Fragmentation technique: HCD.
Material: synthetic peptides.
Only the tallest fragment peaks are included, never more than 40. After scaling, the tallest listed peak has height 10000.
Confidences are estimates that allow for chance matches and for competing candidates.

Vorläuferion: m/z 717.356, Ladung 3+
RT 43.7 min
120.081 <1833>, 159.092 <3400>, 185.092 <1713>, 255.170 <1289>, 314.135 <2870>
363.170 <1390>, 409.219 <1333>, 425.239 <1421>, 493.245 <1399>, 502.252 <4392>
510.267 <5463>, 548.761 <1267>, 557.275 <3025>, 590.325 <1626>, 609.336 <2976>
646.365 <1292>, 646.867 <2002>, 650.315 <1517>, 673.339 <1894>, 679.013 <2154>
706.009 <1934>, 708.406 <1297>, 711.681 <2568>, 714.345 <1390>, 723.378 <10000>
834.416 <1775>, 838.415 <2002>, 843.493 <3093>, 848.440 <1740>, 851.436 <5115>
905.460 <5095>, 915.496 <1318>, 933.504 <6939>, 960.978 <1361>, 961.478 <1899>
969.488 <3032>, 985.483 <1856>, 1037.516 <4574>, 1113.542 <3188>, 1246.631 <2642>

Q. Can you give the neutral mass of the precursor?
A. 2149.046 Da, found by subtracting 1.00728 from the m/z and multiplying the difference by 3.

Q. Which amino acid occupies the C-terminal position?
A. It is arginine (R).

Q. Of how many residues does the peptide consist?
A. Residue count: 17.

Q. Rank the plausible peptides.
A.
1. DPQNNRIFQWQNVTSFR (secure)

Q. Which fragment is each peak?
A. y3 = 409.219; y4 = 510.267; y5 = 609.336; y6 = 723.378; y7 = 851.436; y8 = 1037.516; y13^2 = 848.440; y14^2 = 905.460; y15^2 = 969.488; y16^3 = 679.013; b6^2 = 363.170; b7 = 838.415; b8 = 985.483; b8^2 = 493.245; b9 = 1113.542; b9^2 = 557.275; b10^2 = 650.315; b11^2 = 714.345; y7-NH3 = 834.416; y15-NH3^2 = 960.978; b9-NH3^2 = 548.761; a2 = 185.092; parent-NH3^3 = 711.681; imm(F) = 120.081; imm(W) = 159.092; y15-NH3^2 M+1 = 961.478